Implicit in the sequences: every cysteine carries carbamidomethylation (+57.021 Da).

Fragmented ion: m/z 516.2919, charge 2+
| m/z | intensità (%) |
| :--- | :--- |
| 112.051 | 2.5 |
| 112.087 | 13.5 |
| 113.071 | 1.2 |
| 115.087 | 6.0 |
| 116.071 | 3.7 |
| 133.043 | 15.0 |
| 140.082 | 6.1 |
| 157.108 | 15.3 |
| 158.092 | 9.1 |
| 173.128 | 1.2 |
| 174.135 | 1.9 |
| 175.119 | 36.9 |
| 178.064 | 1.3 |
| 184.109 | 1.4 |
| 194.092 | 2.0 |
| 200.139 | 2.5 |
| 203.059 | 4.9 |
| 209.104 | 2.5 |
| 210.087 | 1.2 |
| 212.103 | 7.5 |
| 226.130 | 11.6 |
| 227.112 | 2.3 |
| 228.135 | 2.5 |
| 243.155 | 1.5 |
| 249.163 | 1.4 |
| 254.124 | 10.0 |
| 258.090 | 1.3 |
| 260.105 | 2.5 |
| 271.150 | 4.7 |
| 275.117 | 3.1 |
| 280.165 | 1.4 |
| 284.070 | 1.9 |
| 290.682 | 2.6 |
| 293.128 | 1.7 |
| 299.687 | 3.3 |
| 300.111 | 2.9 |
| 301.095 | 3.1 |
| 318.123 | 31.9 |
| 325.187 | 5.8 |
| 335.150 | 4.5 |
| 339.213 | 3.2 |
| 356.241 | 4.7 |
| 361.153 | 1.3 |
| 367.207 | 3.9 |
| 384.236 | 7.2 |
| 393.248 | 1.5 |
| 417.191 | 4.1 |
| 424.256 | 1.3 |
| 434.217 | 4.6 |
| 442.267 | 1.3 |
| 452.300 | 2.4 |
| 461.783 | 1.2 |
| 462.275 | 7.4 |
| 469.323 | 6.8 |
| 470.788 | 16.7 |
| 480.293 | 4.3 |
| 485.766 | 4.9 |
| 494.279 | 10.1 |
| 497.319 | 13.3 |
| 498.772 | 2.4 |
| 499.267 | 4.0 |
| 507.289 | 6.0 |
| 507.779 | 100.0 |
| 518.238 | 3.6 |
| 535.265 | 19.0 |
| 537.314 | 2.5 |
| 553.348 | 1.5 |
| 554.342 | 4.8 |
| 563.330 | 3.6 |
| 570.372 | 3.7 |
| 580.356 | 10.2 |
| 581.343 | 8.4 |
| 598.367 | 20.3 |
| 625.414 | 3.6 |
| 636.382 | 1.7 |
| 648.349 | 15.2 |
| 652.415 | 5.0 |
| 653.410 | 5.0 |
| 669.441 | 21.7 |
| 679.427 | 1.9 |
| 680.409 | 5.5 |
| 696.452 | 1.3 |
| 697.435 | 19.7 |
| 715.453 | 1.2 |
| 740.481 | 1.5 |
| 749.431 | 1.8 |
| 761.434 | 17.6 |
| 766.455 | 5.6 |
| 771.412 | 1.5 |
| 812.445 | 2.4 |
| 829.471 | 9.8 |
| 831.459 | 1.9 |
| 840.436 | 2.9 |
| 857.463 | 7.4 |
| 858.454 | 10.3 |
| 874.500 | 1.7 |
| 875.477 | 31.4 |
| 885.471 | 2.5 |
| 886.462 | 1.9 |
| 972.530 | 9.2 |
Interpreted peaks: 175.119 -> y1; 335.150 -> y2; 434.217 -> y3; 535.265 -> y4; 648.349 -> y5; 761.434 -> y6; 875.477 -> y7; 271.150 -> b2; 384.236 -> b3; 497.319 -> b4; 249.163 -> b4^2; 598.367 -> b5; 299.687 -> b5^2; 697.435 -> b6; 857.463 -> b7; 157.108 -> y1-18; 158.092 -> y1-17; 318.123 -> y2-17; 417.191 -> y3-17; 518.238 -> y4-17; 858.454 -> y7-17; 254.124 -> b2-17; 367.207 -> b3-17; 480.293 -> b4-17; 580.356 -> b5-18; 581.343 -> b5-17; 290.682 -> b5-18^2; 679.427 -> b6-18; 680.409 -> b6-17; 840.436 -> b7-17; 243.155 -> a2; 356.241 -> a3; 469.323 -> a4; 570.372 -> a5; 669.441 -> a6; 829.471 -> a7; 507.289 -> precursor-18^2; 507.779 -> precursor-17^2; 200.139 -> internal NL-28; 228.135 -> internal NL; 260.105 -> internal VC; 361.153 -> internal TVC; 442.267 -> internal NLIT; 112.087 -> Imm-R-17; 133.043 -> Imm-C(cam)
Candidate: RNLITVCR
Chance of being right: 99%
Lower-ranked matches: n/a
Chemical formula: C42H78N16O12S | Precursor mass error: -1.3 ppm | Precursor neutral mass: 1030.569 Da | Order not shown by the fragments: none

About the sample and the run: Sample conditions: run type: standard. Dissociation method: HCD. These are synthetic peptides, not a digest.